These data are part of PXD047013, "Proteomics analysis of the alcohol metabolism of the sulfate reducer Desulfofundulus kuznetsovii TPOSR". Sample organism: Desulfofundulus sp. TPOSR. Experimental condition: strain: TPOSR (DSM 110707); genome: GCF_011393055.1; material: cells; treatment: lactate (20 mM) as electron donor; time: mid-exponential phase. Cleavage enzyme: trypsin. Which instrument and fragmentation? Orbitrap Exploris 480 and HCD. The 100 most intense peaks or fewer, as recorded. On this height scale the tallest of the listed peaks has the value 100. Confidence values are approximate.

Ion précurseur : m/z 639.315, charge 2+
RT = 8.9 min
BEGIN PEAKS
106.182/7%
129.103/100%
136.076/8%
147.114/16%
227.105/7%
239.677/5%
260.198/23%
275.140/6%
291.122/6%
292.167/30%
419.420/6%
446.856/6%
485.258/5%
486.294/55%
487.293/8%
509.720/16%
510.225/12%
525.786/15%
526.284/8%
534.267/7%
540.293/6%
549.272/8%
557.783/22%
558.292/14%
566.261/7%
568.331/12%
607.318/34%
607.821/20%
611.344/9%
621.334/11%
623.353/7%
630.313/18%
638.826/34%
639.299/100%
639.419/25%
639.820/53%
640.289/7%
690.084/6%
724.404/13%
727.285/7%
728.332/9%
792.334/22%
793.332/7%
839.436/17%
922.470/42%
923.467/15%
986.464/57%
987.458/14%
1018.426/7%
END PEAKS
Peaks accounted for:
- y1-H2O+, 129.103
- immonium Y, 136.076
- y1+, 147.114
- int(PE), 227.105
- y2+, 260.198
- b2-NH3+, 275.140
- b2+, 292.167
- y4+, 486.294
- y4+ M+1, 487.293
- b8++, 509.720
- b8++ M+1, 510.225
- y9-CH4SO++, 525.786
- y9-CH4SO++ M+1, 526.284
- y9-NH3++, 549.272
- y9++, 557.783
- b9++, 566.261
- precursor-CH4SO++, 607.318
- precursor-CH4SO++ M+1, 607.821
- y5+, 623.353
- precursor-H2O++, 630.313
- y6+, 724.404
- b6+, 792.334
- b6+ M+1, 793.332
- y7+, 839.436
- y8-CH4SO+, 922.470
- y8-CH4SO+ M+1, 923.467
- y8+, 986.464
- b8+, 1018.426
Putative peptide: YKM[Oxidation]DTHPEIK (confidence 0.99)
Modified residues: oxidation on M3 | Molecular formula: C56H88N14O18S | Monoisotopic mass: 1276.6122 Da | Bond coverage: 8 of 9 | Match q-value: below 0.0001 | Neutral mass: 1276.615 Da